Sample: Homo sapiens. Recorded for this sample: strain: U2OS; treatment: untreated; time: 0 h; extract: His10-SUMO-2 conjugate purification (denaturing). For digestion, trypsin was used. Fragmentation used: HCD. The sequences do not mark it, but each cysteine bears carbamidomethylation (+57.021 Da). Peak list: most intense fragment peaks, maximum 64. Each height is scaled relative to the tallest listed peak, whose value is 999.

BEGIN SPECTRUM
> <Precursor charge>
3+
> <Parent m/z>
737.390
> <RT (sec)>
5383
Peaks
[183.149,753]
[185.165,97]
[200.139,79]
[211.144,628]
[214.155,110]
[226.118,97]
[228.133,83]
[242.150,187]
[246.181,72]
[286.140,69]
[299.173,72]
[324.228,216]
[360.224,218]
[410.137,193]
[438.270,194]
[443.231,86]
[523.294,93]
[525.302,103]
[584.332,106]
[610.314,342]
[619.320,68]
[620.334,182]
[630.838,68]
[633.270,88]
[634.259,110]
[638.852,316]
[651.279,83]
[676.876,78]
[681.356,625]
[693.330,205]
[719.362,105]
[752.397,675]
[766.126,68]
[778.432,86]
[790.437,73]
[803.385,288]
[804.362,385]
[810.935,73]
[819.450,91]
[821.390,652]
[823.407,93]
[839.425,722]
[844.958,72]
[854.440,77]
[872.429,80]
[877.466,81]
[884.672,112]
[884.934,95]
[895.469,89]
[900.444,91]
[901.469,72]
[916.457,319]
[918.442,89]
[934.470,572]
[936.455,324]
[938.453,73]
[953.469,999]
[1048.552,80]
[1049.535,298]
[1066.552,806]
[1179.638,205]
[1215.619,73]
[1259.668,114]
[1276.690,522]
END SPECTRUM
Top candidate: QIYMDLGIPILNSAASYNVK (prob. 0.99)
Formula: C100H160N24O30S
Matched intensity: 76%
Observed mass: 2209.148 Da
Stretches of unproven order: Q1-I2, Y3-D5, L6-G7, S16-Y17, V19-K20
Ion assignments: 183.15 is int(IP-CO), 200.14 is int(LN-CO), 211.14 is int(IP), 214.16 is a2, 228.13 is int(LN), 242.15 is b2, 246.18 is y2, 286.14 is int(DLG), 324.23 is int(IPI), 360.22 is y3, 410.14 is int(YMD), 438.27 is int(PILN), 525.30 is int(PILNS), 610.31 is y5, 633.27 is b5-H2O, 634.26 is b5-NH3, 638.85 is y12 2+, 651.28 is b5, 681.36 is y6, 752.40 is y7, 804.36 is b7-NH3, 821.39 is b7, 839.43 is y8, 916.46 is b8-H2O, 934.47 is b8, 953.47 is y9, 1048.55 is y10-H2O, 1049.54 is y10-NH3, 1066.55 is y10, 1179.64 is y11, 1259.67 is y12-NH3, 1276.69 is y12